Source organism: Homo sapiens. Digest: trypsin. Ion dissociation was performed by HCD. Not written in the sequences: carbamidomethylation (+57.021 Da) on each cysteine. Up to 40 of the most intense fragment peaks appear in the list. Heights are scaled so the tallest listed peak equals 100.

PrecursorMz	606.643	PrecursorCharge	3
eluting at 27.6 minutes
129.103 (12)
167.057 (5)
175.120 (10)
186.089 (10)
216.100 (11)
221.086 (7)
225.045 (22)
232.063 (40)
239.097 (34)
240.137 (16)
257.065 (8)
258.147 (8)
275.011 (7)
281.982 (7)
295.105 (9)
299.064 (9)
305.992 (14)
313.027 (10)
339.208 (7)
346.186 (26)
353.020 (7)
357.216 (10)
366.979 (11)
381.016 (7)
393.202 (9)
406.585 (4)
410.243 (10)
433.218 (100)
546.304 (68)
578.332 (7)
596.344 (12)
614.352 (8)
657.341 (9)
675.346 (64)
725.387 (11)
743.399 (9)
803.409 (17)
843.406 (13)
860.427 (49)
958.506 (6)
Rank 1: EKVASVESQGQEISGNR
Assignment confidence: 99%
Share of listed intensity explained: 67%; Backbone bonds with an ion: 11 of 16; Source protein: Myomegalin (PDE4DIP, Q5VU43); Order not shown by the fragments: E1-K2, A4-V6, S8-Q9, G15-N16
Annotation: y1 = 175.120, int(QG) = 186.089, int(SQ) = 216.100, b2-H2O = 240.137, b2 = 258.147, b3-H2O = 339.208, y3 = 346.186, b3 = 357.216, y7-H2O^2+ = 393.202, b4-H2O = 410.243, y4 = 433.218, y5 = 546.304, b6-H2O = 596.344, b6 = 614.352, y6-H2O = 657.341, y6 = 675.346, b7-H2O = 725.387, b7 = 743.399, y7 = 803.409, y8-NH3 = 843.406, y8 = 860.427